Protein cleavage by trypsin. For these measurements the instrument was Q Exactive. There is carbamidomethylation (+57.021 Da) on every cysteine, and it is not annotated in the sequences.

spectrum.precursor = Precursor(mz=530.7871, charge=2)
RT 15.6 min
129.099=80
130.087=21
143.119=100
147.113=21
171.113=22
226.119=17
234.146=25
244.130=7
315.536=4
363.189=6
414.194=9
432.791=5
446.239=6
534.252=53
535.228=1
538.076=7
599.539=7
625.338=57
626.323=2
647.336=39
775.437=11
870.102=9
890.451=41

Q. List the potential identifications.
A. AVDKLGNESK
Conf.: confident
Other candidates: -

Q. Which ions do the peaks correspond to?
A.
130.087  y1-NH3
143.119  a2
147.113  y1
171.113  b2
234.146  y2
244.130  internal-DK
363.189  y3
534.252  y5
647.336  y6
775.437  y7
890.451  y8

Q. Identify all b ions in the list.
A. b2.

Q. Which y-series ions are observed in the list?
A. y1, y2, y3, y5, y6, y7 and y8.